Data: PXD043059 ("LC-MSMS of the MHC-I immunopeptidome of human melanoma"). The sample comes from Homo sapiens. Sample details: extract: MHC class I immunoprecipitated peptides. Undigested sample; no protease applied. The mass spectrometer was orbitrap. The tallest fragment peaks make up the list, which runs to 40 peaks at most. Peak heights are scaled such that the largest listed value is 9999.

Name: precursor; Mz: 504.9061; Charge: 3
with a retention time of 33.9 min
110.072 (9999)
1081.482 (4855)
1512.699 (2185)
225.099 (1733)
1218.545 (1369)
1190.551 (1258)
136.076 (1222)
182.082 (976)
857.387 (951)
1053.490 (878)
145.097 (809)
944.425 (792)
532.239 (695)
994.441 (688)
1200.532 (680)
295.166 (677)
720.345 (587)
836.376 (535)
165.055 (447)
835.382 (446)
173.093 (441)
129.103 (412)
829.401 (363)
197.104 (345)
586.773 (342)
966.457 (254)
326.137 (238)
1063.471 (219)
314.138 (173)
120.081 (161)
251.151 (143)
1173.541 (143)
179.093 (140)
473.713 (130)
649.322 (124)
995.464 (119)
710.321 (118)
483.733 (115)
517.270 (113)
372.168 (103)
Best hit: HSHFSREAEHLY
How sure: high
Lower-ranked matches: none close
Mods: none | Theoretical neutral mass: 1511.6906 Da | Bonds covered: 4 of 11 | Taxon: Homo sapiens | Order not fixed by the main ion series: H1-S2, H3-E9
Ion assignments:
110.072  immonium H
120.081  immonium F
136.076  immonium Y
182.082  y1
197.104  a2
225.099  b2
251.151  int. HL
295.166  y2
372.168  int. SHF
532.239  b9-H2O(2+)
1053.490  a9
1063.471  b9-H2O
1081.482  b9
1190.551  a10
1200.532  b10-H2O
1218.545  b10
1512.699  precursor